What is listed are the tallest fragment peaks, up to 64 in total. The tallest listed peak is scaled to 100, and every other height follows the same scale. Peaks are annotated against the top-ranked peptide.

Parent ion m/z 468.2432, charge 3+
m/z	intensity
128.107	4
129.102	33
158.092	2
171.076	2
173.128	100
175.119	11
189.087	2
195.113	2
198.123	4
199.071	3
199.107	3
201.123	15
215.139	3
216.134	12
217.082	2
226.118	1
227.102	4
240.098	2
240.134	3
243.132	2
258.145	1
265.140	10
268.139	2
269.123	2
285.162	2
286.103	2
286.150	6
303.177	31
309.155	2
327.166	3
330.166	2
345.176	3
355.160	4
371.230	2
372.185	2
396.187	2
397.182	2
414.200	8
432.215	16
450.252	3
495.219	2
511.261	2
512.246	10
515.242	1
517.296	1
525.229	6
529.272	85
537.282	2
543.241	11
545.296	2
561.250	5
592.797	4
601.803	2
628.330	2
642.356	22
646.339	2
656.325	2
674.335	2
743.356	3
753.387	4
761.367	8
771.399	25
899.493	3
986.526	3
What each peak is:
175.119 y(1) +R
303.177 y(2) +Q
432.215 y(3) +E
529.272 y(4) +P
265.140 y(4)²⁺
642.356 y(5) +I
771.399 y(6) +E
899.493 y(7) +K
450.252 y(7)²⁺
986.526 y(8) +S
537.282 y(9)²⁺ +S
601.803 y(10)²⁺ +E
201.123 b(2) +SL
330.166 b(3) +E
761.367 b(7)
158.092 y(1)-NH3
286.150 y(2)-NH3
511.261 y(4)-H2O
512.246 y(4)-NH3
753.387 y(6)-H2O
592.797 y(10)-H2O²⁺
743.356 b(7)-H2O
372.185 b(7)-H2O²⁺
173.128 a(2)
189.087 int(ES-CO)
198.123 int(SK-H2O)
199.071 int(ES-H2O)
199.107 int(PE-CO)
215.139 int(LE-CO)
216.134 int(SK)
217.082 int(ES)
227.102 int(PE)
240.134 int(KE-H2O)
243.132 int(LE)
258.145 int(KE)
327.166 int(SKE-H2O)
345.176 int(SKE)
355.160 int(PEQ)
371.230 int(KEI)
Top hit: SLESSKEIPEQR
ID confidence: firm
Mods: none | Bond coverage: 10 of 11 | Order taken from the database: S1-L2

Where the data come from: Sample conditions: run type: standard. The fragments were produced by HCD. Origin: chemical peptide synthesis.